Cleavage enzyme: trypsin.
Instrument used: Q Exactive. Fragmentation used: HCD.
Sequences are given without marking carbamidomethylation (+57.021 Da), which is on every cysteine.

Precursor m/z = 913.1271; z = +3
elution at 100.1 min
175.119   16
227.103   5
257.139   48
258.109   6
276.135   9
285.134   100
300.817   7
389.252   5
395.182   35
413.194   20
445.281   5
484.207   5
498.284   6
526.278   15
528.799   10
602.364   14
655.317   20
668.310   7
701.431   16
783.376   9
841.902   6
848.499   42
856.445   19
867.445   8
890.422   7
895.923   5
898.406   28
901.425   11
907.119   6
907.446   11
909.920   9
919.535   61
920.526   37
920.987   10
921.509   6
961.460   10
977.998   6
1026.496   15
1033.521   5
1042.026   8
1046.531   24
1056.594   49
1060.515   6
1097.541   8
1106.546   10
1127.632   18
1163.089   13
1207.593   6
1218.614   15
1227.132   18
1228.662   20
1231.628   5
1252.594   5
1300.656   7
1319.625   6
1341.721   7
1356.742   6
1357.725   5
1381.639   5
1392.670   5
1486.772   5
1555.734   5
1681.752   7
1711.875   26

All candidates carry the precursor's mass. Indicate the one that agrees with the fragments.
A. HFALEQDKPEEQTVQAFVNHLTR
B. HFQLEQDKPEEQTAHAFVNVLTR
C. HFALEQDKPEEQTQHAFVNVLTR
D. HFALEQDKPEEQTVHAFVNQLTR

Option B, HFQLEQDKPEEQTAHAFVNVLTR.

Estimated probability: 0.99
Fragment annotation: y1 175.119; int. PE 227.103; a2 257.139; int. EQ 258.109; int. FQ 276.135; b2 285.134; y3 389.252; b3-H2O 395.182; b3 413.194; a4 498.284; b4 526.278; y9^2 528.799; y5 602.364; b5 655.317; y6 701.431; b6 783.376; y7 848.499; y15^2 856.445; y22^3 867.445; b7 898.406; precursor-H2O^3 907.119; precursor-NH3^3 907.446; b15^2 909.920; y8 919.535; y17^2 977.998; b8 1026.496; y18-NH3^2 1033.521; y18^2 1042.026; y9 1056.594; y19-H2O^2 1097.541; y19^2 1106.546; y10 1127.632; y20^2 1163.089; y21-NH3^2 1218.614; y21^2 1227.132; y11 1228.662; b10 1252.594; y22^2 1300.656; y12 1356.742; b11 1381.639; y15 1711.875